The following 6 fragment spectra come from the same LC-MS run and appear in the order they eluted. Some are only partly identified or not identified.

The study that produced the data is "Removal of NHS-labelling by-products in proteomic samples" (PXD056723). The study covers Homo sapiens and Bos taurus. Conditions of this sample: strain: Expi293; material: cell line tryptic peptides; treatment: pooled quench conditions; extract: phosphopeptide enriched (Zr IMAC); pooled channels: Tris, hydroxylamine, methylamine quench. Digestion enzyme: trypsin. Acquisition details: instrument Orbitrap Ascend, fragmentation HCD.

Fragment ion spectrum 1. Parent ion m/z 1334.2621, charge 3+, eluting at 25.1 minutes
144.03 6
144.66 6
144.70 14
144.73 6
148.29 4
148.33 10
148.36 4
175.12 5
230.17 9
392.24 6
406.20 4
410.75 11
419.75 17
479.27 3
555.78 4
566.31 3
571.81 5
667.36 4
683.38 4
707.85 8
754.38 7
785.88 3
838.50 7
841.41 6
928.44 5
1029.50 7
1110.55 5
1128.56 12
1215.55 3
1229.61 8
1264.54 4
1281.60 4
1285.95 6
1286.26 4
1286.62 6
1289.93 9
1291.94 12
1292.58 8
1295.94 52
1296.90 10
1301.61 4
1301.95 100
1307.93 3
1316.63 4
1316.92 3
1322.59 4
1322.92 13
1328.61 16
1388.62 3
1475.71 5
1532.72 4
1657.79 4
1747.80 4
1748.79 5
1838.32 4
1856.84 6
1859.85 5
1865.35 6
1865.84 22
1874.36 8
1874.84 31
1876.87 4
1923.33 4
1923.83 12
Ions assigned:
y(1)	175.12
y(4)	406.20
y(5)	838.50
y(5)(2+)	419.75
y(11)(2+)	707.85
b(1)	392.24
b(2)	479.27
b(3)	566.31
b(4)	667.36
b(5)	754.38
b(6)	841.41
b(7)	928.44
b(8)	1029.50
b(9)	1128.56
b(10)	1229.61
b(11)	1316.63
b(16)	1747.80
y(5)-18(2+)	410.75
y(13)-98(2+)	785.88
y(14)-98	1657.79
b(9)-18	1110.55
prec-98(3+)	1301.61
b(16) 13C	1748.79
Match: [TMTpro]-SSSTSSSTVTSSAGSEQQNQSSS[Phospho]GSESTDK[TMTpro]GSSR
Est. probability: 0.35
Next best: [TMTpro]-SSSTSSSTVTSSAGSEQQNQSS[Phospho]SGSESTDK[TMTpro]GSSR - 0.25; [TMTpro]-SSSTSSSTVTSSAGSEQQNQSSSGSES[Phospho]TDK[TMTpro]GSSR - 0.15; [TMTpro]-SSSTSSSTVTSSAGSEQQNQSSSGS[Phospho]ESTDK[TMTpro]GSSR - 0.10
Neutral mass: 3999.764 Da

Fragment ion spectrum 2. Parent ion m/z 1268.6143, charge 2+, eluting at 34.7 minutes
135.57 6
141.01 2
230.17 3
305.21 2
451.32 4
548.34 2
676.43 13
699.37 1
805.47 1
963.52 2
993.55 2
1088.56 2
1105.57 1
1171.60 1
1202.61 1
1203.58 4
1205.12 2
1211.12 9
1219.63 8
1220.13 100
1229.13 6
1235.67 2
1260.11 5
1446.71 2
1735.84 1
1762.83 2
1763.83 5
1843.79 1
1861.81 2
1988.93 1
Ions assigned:
y(1)	451.32
y(3)	676.43
y(4)	805.47
y(6)	993.55
y(8)	1235.67
b(2)	548.34
b(8)-98	1088.56
b(9)-98	1203.58
b(14)-98	1762.83
b(14)-17	1843.79
prec-98(2+)	1219.63
prec-17(2+)	1260.11
cleaved tag	305.21
Match: [TMTpro]-SRPTSEGS[Phospho]DIESTEPQK[TMTpro]
Est. probability: 0.35
Next best: [TMTpro]-SRPTS[Phospho]EGSDIESTEPQK[TMTpro] - 0.35; [TMTpro]-SRPT[Phospho]SEGSDIESTEPQK[TMTpro] - 0.15
Protein: La-related protein 7 (LARP7, Q4G0J3); Position in protein: 254-270; Neutral mass: 2535.214 Da

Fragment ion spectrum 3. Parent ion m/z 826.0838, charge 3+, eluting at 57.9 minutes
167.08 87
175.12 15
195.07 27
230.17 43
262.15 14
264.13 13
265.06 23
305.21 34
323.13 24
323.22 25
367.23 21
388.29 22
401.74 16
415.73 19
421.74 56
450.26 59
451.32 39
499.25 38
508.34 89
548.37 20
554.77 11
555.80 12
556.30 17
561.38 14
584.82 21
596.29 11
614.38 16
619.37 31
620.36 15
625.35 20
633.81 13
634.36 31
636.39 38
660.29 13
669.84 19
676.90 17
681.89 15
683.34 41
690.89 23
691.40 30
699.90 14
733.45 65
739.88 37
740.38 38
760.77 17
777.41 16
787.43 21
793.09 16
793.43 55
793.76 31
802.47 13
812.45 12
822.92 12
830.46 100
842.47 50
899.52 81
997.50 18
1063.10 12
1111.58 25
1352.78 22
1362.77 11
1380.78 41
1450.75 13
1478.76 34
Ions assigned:
y(1)	451.32
y(2)	508.34
y(7)	1111.58
y(7)(2+)	556.30
y(8)(2+)	634.36
b(8)(2+)	683.34
y(8)-18(2+)	625.35
y(10)-18	1478.76
y(10)-98(2+)	699.90
y(10)-18(2+)	739.88
y(10)-17(2+)	740.38
a(3)	619.37
prec-98(3+)	793.43
cleaved tag	305.21
Match: [TMTpro]-QVDM[Oxidation]WQTRVSS[Phospho]HLGK[TMTpro]
Est. probability: 0.60
Next best: [TMTpro]-QVDM[Oxidation]WQTRVS[Phospho]SHLGK[TMTpro] - 0.25; [TMTpro]-QVDM[Oxidation]WQT[Phospho]RVSSHLGK[TMTpro] - 0.05
Protein: Transmembrane protein 65 (TMEM65, Q0VCH8); Position in protein: 191-205; Neutral mass: 2475.230 Da

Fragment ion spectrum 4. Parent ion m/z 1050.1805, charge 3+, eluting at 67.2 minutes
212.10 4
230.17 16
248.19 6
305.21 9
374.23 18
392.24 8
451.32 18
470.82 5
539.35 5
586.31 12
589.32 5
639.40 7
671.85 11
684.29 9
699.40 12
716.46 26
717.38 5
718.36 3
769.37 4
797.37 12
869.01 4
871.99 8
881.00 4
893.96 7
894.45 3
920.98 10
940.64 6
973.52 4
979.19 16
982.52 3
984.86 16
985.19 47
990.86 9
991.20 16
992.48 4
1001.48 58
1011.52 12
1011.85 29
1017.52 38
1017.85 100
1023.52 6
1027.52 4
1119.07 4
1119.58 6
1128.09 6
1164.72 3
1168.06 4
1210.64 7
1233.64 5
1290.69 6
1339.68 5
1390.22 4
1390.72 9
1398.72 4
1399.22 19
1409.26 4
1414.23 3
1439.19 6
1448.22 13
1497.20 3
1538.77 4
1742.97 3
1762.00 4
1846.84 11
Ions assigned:
y(1)	451.32
y(4)	716.46
y(10)(2+)	717.38
y(15)(2+)	920.98
y(20)(2+)	1128.09
b(3)	684.29
b(4)	797.37
b(5)	894.45
y(7)-17	1119.58
y(15)-98	1742.97
y(15)-98(2+)	871.99
y(20)-18(2+)	1119.07
b(3)-98	586.31
b(4)-98	699.40
b(10)-98	1210.64
b(21)-98(2+)	1168.06
a(4)	769.37
prec-98(3+)	1017.52
cleaved tag	305.21
prec-98(3+) 13C	1017.85
Match: [TMTpro]-S[Phospho]PDLPNAASAPPAAAPEAPRS[Phospho]PPAK[TMTpro]
Est. probability: 0.90
Next best: -
Explained intensity: 40%; Cleavages seen: 7 of 24; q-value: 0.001; Protein: Protein phosphatase 1J (PPM1J, Q5JR12); Position in protein: 25-49; Neutral mass: 3147.520 Da

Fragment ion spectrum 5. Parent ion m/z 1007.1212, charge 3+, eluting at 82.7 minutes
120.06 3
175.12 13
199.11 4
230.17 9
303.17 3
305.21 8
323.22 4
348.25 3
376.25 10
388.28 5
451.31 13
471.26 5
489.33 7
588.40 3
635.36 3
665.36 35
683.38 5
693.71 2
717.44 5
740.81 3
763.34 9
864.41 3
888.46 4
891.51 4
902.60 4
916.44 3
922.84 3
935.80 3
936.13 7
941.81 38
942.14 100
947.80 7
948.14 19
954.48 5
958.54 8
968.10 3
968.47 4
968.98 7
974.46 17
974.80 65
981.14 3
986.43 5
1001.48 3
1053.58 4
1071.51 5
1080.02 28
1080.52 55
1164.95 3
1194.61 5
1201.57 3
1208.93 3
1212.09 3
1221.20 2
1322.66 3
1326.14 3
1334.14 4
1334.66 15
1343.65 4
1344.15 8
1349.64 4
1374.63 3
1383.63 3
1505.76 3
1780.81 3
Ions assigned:
y(1)	175.12
y(2)	303.17
y(6)	763.34
b(1)	376.25
b(2)	489.33
b(3)	588.40
b(4)	717.44
b(8)	1194.61
b(14)(2+)	968.47
y(4)-98	471.26
y(6)-98	665.36
y(9)-98	986.43
b(17)-98(2+)	1080.02
a(1)	348.25
prec-98(3+)	974.46
cleaved tag	305.21
b(17)-98(2+) 13C	1080.52
Match: [TMTpro]-ALVEFESNPEETREPGS[Phospho]PPS[Phospho]VQR
Est. probability: 0.90
Next best: -
Explained intensity: 34%; Cleavages seen: 9 of 22; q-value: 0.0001; Protein: Coiled-coil domain-containing protein 86 (CCDC86, Q9H6F5); Position in protein: 31-53; Neutral mass: 3018.342 Da

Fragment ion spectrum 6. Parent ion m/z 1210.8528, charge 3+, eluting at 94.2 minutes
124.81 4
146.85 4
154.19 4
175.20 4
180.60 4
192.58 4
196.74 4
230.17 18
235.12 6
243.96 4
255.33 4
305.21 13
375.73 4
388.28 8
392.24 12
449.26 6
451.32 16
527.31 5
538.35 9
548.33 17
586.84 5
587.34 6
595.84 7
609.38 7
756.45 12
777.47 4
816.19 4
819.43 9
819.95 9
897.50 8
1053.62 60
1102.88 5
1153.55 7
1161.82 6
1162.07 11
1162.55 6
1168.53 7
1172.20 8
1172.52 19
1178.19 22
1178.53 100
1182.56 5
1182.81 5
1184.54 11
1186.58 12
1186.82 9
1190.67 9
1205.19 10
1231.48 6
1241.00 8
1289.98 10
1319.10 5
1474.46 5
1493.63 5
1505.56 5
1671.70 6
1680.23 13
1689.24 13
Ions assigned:
y(1)	451.32
y(2)	538.35
y(3)	609.38
y(4)	756.45
y(7)	1053.62
y(7)(2+)	527.31
y(8)	1190.67
y(8)(2+)	595.84
y(18)(2+)	1178.53
b(1)	392.24
b(2)	449.26
b(3)	548.33
y(8)-18(2+)	586.84
prec-98(3+)	1178.19
prec-17(3+)	1205.19
internal HP	235.12
cleaved tag	305.21
y(8)-18(2+) 13C	587.34
Match: [TMTpro]-SGVSS[Phospho]DNEDDDDEEDGNYLHPSLFASK[TMTpro]
Est. probability: 0.50
Next best: [TMTpro]-SGVS[Phospho]SDNEDDDDEEDGNYLHPSLFASK[TMTpro] - 0.35
Protein: Splicing factor, suppressor of white-apricot homolog (SFSWAP, Q12872); Position in protein: 279-305; Neutral mass: 3629.537 Da